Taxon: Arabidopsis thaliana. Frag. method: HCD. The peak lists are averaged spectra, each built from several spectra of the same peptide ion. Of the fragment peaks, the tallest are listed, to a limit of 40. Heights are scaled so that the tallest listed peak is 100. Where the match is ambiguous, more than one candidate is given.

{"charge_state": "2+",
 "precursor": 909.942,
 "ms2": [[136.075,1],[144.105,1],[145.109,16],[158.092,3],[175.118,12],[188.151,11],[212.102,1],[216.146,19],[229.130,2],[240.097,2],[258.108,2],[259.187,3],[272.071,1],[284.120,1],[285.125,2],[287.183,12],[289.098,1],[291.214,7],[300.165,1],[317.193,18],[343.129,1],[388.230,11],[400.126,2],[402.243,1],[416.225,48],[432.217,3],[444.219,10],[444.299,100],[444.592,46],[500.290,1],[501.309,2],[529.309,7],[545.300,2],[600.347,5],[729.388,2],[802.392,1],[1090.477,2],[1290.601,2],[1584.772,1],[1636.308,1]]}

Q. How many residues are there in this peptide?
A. Length: 15 residues.

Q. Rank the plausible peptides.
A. [iTRAQ4plex]-AAEIAEC[Carbamidomethyl]QQEIDAAR (very strong, 99%)

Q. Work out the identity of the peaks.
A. 416.225 b3 | 216.146 b1 | 317.193 y3 | 145.109 tag ion | 175.118 y1 | 287.183 b2 | 188.151 a1 | 388.230 a3 | 529.309 b4 | 600.347 b5 | 158.092 y1-NH3 | 432.217 y4 | 259.187 a2 | 545.300 y5 | 229.130 y2-NH3 | 729.388 b6 | 258.108 internal QE | 501.309 a4 | 240.097 internal QE-H2O | 289.098 internal C[Carbamidomethyl]Q | 300.165 y3-NH3

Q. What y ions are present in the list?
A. y1, y3, y4 and y5.

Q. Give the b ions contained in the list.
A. b1, b2, b3, b4, b5 and b6.

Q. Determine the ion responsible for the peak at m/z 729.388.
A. At m/z 729.388 the ion is b6, which denotes the first 6 residues (AAEIAE), charge 1+.